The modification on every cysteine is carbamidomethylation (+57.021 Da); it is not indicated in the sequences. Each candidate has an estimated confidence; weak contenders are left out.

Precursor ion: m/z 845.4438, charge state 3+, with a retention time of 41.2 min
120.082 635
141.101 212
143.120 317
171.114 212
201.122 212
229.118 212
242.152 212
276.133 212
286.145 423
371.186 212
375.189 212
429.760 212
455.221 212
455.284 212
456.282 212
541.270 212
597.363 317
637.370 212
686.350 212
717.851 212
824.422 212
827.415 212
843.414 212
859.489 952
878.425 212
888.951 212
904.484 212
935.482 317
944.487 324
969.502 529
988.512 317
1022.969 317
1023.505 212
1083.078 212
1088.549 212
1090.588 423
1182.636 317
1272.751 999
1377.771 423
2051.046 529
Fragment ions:
  969.502 y17²⁺
  2051.046 y18 +L
  171.114 b2 +VA
  242.152 b3 +A
  371.186 b4 +E
  597.363 b6 +LL
  143.120 a2
  456.282 internal DKLV
  120.082 F immonium
Assignment: VAAELLGAMVSDFDKLVEENQKK [0.60]
Observed mass: 2533.310 Da

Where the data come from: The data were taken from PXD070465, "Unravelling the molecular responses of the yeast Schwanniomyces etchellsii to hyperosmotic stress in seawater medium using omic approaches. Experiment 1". Recorded for this sample: organism: Schwanniomyces etchellsii; strain: CECT 11406; material: yeast cells. The peptides come from proteins digested with trypsin. Measured on TripleTOF 6600+.